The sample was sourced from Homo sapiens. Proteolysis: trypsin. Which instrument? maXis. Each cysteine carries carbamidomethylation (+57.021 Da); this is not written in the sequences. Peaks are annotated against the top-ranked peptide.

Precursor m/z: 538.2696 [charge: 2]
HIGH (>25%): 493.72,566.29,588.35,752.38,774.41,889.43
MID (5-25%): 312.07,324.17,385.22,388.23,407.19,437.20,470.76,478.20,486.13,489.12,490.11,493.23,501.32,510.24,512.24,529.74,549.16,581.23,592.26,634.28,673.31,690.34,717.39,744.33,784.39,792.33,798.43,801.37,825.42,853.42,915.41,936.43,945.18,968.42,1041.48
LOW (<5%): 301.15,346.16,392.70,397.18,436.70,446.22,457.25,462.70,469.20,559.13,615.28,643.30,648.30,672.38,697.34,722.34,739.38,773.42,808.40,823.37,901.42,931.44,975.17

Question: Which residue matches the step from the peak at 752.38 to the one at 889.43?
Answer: Here the gap is 137.05, a match for histidine (H) with its residue mass of 137.06.

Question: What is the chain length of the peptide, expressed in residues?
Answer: Its length is 8 residues.

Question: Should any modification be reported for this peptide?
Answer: Nope.

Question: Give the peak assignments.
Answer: 324.17 = b3, 385.22 = y3-H2O, 436.70 = y6-NH3(2+), 478.20 = int(WYQ), 566.29 = y4, 673.31 = b5, 752.38 = y5, 801.37 = b6, 889.43 = y6

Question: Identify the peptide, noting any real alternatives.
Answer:
1. SVHWYQQK (confidence 0.98)

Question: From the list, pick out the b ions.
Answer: b3, b5 and b6.

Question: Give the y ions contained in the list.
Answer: y4, y5 and y6.

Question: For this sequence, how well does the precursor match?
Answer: From the calculated m/z, 538.2696, an error of 0.0 ppm follows.